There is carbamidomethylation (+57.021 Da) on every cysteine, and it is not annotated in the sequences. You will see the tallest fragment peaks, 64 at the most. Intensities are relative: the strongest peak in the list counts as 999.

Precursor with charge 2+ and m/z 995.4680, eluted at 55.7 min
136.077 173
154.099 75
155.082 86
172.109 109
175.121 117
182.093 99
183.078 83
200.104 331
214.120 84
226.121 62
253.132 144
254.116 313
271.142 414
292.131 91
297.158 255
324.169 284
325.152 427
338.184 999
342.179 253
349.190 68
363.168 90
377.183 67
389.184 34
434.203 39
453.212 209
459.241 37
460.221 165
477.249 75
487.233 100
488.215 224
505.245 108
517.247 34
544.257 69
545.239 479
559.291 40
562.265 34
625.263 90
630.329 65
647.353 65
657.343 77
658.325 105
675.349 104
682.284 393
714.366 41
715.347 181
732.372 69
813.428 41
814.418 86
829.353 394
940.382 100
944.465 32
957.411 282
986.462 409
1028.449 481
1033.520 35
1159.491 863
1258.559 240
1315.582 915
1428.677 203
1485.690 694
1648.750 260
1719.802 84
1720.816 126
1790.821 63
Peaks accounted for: {"175.121": "y1", "338.184": "y2", "453.212": "y3", "625.263": "y5", "682.284": "y6", "829.353": "y7", "957.411": "y8", "1028.449": "y9", "1159.491": "y10", "1258.559": "y11", "1315.582": "y12", "1428.677": "y13", "1485.690": "y14", "1648.750": "y15", "1719.802": "y16", "1790.821": "y17", "200.104": "b2", "271.142": "b3", "342.179": "b4", "505.245": "b5", "562.265": "b6", "675.349": "b7", "732.372": "b8", "1033.520": "b11", "940.382": "y8-NH3", "182.093": "b2-H2O", "183.078": "b2-NH3", "253.132": "b3-H2O", "254.116": "b3-NH3", "324.169": "b4-H2O", "325.152": "b4-NH3", "487.233": "b5-H2O", "488.215": "b5-NH3", "544.257": "b6-H2O", "545.239": "b6-NH3", "657.343": "b7-H2O", "658.325": "b7-NH3", "714.366": "b8-H2O", "715.347": "b8-NH3", "813.428": "b9-H2O", "814.418": "b9-NH3", "944.465": "b10-H2O", "172.109": "a2", "477.249": "a5", "647.353": "a7", "986.462": "precursor-H2O²⁺", "214.120": "internal AAA", "292.131": "internal AYG", "363.168": "internal AAYG", "377.183": "internal AAAY", "136.077": "imm. Y", "1720.816": "y16 isotope"}
Shortlist:
1) QAAAYGLGVMAQFGGDDYR - very strong, 99%
Modifications: none
Formula: C87H128N24O28S
Monoisotopic mass: 1988.9051 Da
Matched intensity: 92%
Protein match: Ran-binding protein 6 (RANBP6, O60518)
Measured neutral mass: 1988.921 Da
Order not shown by the fragments: Q1-A2, G15-D16

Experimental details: The sample comes from Homo sapiens. Digestion enzyme: trypsin. Which fragmentation method? HCD.